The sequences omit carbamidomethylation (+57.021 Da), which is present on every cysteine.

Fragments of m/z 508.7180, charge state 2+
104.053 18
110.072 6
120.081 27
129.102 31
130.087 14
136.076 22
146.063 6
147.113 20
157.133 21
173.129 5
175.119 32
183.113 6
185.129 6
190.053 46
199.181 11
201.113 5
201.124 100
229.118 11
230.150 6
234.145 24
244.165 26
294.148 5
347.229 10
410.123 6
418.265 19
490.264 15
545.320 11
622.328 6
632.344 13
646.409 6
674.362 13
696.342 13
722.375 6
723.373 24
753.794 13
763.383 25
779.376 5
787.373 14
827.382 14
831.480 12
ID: (ac)-M(ox)MMM(ox)ALSK
Est. probability: 0.60
Alternatives: (ac)-M(ox)MM(ox)MALSK, 0.35
The peaks do not settle the modification site.
Assigned peaks, assuming the first:
104.053 Imm-M
129.102 y1-H2O
130.087 y1-NH3
147.113 y1
157.133 internal AL-CO
185.129 internal AL
190.053 b1
201.124 y4-NH3(2+)
234.145 y2
347.229 y3
410.123 internal MMM(ox)
418.265 y4
632.344 y6-CH4SO
696.342 y6
763.383 y7-CH4SO
827.382 y7

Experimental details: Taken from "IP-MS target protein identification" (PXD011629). The sample: material: SDS-PAGE gel band of immunoprecipitate; treatment: immunoprecipitation with monoclonal antibody; extract: antibody pull-down, in-gel digest. Proteolysis was carried out with trypsin. Fragmentation | HCD.